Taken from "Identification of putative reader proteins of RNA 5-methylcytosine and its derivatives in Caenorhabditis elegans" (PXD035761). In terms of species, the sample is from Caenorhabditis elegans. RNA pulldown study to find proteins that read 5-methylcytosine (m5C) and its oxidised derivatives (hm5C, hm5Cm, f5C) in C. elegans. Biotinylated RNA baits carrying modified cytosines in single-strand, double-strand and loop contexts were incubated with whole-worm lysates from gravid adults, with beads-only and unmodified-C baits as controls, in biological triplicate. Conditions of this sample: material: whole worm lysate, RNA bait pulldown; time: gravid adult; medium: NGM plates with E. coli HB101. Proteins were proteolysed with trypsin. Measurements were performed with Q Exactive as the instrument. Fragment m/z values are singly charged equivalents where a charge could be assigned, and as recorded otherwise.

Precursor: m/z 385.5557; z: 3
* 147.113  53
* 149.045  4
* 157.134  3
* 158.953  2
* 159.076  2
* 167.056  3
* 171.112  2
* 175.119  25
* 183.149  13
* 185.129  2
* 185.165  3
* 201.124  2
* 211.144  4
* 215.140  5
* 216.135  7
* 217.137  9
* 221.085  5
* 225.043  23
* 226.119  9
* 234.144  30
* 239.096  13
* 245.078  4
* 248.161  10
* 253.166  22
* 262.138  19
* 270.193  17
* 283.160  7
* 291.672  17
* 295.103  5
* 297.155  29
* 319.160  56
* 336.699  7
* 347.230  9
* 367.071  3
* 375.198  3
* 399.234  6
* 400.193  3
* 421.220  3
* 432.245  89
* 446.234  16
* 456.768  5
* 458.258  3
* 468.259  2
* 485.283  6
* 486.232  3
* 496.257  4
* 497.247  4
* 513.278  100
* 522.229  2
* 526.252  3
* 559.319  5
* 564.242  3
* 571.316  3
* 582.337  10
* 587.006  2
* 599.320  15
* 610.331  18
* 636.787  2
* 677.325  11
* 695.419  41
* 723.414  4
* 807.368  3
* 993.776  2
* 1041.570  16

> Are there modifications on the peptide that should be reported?
No, there is none to report.

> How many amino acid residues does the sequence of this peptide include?
The peptide is 10 residues long.

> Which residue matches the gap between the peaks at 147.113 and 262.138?
The spacing of 115.025 matches aspartate (D), whose residue mass is 115.027.

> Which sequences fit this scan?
{"IERNPIIGDK": "99%"}

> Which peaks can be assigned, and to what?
{"y1+": 147.113, "internal IG": 171.112, "internal PI-CO": 183.149, "internal PI": 211.144, "a2+": 215.140, "y2+": 262.138, "b5-NH3++": 297.155, "y3+": 319.160, "b3+": 399.234, "internal ERN": 400.193, "y4+": 432.245, "y8++": 456.768, "a4+": 485.283, "internal ERNP": 497.247, "b4+": 513.278, "a5+": 582.337, "b5+": 610.331, "a6+": 695.419, "b6+": 723.414, "y9+": 1041.570}

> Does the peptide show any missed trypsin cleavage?
The chain stayed uncut after R3, which makes 1.